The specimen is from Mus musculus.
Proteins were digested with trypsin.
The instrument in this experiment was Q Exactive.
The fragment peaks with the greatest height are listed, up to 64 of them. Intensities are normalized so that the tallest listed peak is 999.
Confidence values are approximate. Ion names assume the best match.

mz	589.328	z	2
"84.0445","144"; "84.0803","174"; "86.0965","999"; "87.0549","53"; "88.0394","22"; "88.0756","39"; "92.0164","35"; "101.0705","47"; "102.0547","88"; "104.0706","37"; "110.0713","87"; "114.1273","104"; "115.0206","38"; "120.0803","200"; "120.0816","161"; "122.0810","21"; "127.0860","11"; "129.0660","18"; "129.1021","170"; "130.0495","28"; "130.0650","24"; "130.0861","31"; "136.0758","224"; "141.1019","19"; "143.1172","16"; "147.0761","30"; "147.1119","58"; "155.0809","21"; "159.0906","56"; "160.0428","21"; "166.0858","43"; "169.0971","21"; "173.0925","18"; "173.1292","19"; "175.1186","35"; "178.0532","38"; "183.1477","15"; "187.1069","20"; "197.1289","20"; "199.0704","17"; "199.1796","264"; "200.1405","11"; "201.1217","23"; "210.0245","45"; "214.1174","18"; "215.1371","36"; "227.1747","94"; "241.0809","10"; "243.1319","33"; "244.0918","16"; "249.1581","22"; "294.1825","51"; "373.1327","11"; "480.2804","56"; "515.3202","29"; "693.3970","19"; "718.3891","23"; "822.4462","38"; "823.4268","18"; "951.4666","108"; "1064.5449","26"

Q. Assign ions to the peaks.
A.
- 84.04: E-H2O immonium
- 84.08: K-NH3 immonium
- 86.10: L/I immonium
- 87.05: N immonium
- 102.05: E immonium
- 120.08: F immonium
- 129.10: y1-H2O
- 130.09: y1-NH3
- 147.11: y1
- 169.10: internal VS-H2O
- 187.11: internal VS
- 199.18: a2
- 214.12: internal NV
- 215.14: internal LE-CO
- 227.17: b2
- 243.13: internal LE
- 244.09: internal EN
- 294.18: y2
- 373.13: internal EEN
- 480.28: y4
- 693.40: y6
- 822.45: y7
- 951.47: y8
- 1064.54: y9

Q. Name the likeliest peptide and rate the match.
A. LLEENVSVFK (99%)

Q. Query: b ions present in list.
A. b2.

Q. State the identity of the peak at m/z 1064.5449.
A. The signal at m/z 1064.5449 is annotated y9: the last 9 residues (LEENVSVFK), charge 1+.

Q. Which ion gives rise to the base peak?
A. The signal at m/z 86.0965 is annotated L/I immonium: the immonium ion of leucine or isoleucine.